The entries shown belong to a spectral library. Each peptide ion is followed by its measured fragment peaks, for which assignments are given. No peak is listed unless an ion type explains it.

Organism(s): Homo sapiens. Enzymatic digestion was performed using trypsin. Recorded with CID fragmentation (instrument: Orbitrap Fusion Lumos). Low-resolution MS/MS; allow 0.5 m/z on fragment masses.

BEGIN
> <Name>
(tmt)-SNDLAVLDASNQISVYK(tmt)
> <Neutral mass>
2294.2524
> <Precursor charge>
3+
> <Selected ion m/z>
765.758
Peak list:
• 376.31 — 224 [y1]
• 539.38 — 1000 [y2]
• 540.39 — 351 [y2 isotope]
• 565.02 — 84 [b9++]
• 638.47 — 90 [y3]
• 725.50 — 488 [y4]
• 726.48 — 249 [y4 isotope]
• 729.36 — 200 [b12++]
• 785.89 — 328 [b13++]
• 829.61 — 289 [b14++ or b6]
• 838.58 — 123 [y5]
• 839.60 — 85 [y5 isotope]
• 869.97 — 192 [b15-H2O++]
• 942.56 — 122 [b7]
• 960.99 — 380 [b16++]
• 1128.64 — 53 [b9]
END
Reliability: 0.99

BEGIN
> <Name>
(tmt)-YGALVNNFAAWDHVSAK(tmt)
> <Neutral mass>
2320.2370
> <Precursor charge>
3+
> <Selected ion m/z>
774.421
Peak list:
• 376.33 — 223 [y1]
• 385.78 — 160 [y5++]
• 447.40 — 156 [y2]
• 481.40 — 122 [b7++]
• 534.41 — 1000 [y3]
• 536.38 — 84 [y7++]
• 554.84 — 314 [b8++]
• 571.97 — 94 [y8++]
• 590.44 — 87 [b9++]
• 633.44 — 409 [y4]
• 733.51 — 189 [b5]
• 847.55 — 114 [b6]
• 885.57 — 306 [y6]
• 894.57 — 508 [b14++]
• 929.04 — 71 [b15-H2O++]
• 938.10 — 162 [b15++]
• 961.59 — 143 [b7]
• 1071.64 — 159 [y7]
• 1108.67 — 92 [b8]
• 1142.66 — 108 [y8]
• 1179.68 — 142 [b9]
• 1250.70 — 269 [b10]
• 1436.84 — 74 [b11]
• 1551.85 — 275 [b12]
• 1552.85 — 64 [b12 isotope]
END
Reliability: 0.99